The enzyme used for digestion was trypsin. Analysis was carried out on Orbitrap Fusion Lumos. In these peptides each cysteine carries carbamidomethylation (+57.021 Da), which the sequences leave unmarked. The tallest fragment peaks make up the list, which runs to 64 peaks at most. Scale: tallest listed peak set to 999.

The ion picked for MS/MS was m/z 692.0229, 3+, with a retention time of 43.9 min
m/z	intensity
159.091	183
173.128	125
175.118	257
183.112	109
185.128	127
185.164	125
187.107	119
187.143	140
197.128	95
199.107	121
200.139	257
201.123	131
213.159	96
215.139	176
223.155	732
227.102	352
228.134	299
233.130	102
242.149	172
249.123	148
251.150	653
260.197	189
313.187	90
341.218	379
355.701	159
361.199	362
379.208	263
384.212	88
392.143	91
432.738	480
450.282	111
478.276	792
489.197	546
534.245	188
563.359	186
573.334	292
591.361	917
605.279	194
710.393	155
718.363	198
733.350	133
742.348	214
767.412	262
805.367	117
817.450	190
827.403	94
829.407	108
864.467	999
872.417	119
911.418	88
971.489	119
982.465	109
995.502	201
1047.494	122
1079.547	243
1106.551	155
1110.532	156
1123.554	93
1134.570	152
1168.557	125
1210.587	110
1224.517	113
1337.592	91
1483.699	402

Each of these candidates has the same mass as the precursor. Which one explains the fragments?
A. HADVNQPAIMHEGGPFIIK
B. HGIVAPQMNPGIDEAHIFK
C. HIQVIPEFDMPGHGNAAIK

Option: C; peptide: HIQVIPEFDMPGHGNAAIK.

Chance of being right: 99%
Peak assignments:
int AI: 185.128
int VI-CO: 185.164
int PE-CO: 199.107
int QV-CO: 200.139
int VI: 213.159
a2+: 223.155
int PE: 227.102
int QV: 228.134
int IQ: 242.149
b2+: 251.150
y2+: 260.197
int IQV: 341.218
y7++: 355.701
b3-H2O+: 361.199
b3+: 379.208
y8++: 384.212
int EFD: 392.143
y9++: 432.738
a4+: 450.282
b4+: 478.276
int PEFD: 489.197
int PGHGNA: 534.245
y6+: 573.334
b5+: 591.361
y7+: 710.393
y14-H2O++: 733.350
y14++: 742.348
y8+: 767.412
b7+: 817.450
y9+: 864.467
b16++: 872.417
y10+: 995.502
b9+: 1079.547
y11+: 1110.532
b10+: 1210.587
y14+: 1483.699